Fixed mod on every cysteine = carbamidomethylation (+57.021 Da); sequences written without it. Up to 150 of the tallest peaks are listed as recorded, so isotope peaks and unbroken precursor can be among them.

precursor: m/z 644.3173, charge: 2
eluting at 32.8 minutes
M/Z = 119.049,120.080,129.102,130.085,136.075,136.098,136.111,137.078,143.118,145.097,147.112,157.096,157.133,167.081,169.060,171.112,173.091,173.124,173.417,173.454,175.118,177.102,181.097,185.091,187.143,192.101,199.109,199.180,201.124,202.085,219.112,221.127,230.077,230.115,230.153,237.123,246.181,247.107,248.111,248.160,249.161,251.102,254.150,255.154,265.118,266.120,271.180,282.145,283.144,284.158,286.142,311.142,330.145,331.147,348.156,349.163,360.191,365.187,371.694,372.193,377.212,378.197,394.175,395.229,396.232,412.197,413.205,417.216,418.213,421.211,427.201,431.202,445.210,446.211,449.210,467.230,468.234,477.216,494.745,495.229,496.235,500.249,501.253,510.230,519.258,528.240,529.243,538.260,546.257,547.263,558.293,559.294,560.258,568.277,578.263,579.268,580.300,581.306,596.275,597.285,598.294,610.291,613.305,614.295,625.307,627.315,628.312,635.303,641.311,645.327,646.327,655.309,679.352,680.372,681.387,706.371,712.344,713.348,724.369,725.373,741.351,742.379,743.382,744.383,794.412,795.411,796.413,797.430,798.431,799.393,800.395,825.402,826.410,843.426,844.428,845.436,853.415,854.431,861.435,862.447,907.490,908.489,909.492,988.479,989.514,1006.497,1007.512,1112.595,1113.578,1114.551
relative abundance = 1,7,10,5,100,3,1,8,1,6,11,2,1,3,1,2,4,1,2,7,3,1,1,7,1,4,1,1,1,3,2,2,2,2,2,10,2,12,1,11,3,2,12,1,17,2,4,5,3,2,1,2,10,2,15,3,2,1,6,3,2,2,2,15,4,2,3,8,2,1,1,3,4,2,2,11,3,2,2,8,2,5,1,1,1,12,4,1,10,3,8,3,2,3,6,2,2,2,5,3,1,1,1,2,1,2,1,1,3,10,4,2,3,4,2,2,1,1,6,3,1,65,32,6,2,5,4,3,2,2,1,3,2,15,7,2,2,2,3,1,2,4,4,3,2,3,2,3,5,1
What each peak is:
y1+ +K	147.112
y2+ +T	248.160
y3+ +F	395.229
y4+ +Y	558.293
y6+ +PS	742.379
y6++	371.694
y7+ +T	843.426
y8+ +Y	1006.497
b2+ +[-17.0265]-QG	169.060
b3+ +I	282.145
b4+ +Y	445.210
b5+ +T	546.257
y1-H2O+	129.102
y1-NH3+	130.085
y2-H2O+	230.153
y3-NH3+	378.197
y5-H2O+	627.315
y6-H2O+	724.369
y7-H2O++	413.205
y8-H2O+	988.479
y8-H2O++	494.745
y8-NH3++	495.229
b3-NH3+	265.118
b4-H2O+	427.201
b5-H2O+	528.240
b6-H2O+	625.307
a3+	254.150
a4+	417.216
precursor-H2O++	635.303
int. GI-CO	143.118
int. PS-CO	157.096
int. PS-H2O	167.081
int. GI	171.112
int. TP-H2O	181.097
int. PS	185.091
int. TP	199.109
int. SY	251.102
int. YF-CO	283.144
int. TPS	286.142
int. YF	311.142
int. PSY-H2O	330.145
int. PSY	348.156
int. PSYFT	596.275
imm(F)	120.080
imm(Y)	136.075
imm(Y) isotope	137.078
y2+ isotope	249.161
a3+ isotope	255.154
b3-NH3+ isotope	266.120
int. PSY-H2O isotope	331.147
y6++ isotope	372.193
y3+ isotope	396.232
b4+ isotope	446.211
b5-H2O+ isotope	529.243
b5+ isotope	547.263
y4+ isotope	559.294
y6-H2O+ isotope	725.373
y6+ isotope	743.382
y6+ 2nd isotope	744.383
y7+ isotope	844.428
y7+ 2nd isotope	845.436
Suggested sequence: [-17.0265]-QGIYTPSYFTK, 0.99
Molecular formula: C62H86N12O18
Monoisotopic mass: 1286.6183 Da
Precursor mass error: +1.4 ppm
Intensity explained: 67%
Cleavages seen: 8 of 10
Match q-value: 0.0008
Measured neutral mass: 1286.620 Da
Order not shown by the fragments: Q1-G2, P6-S7

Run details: Source organism: Fusobacterium nucleatum subsp. nucleatum ATCC 23726. Conditions of this sample: strain: ATCC 23726. Proteins were proteolysed with trypsin. Instrument: Orbitrap Fusion; fragmentation: HCD.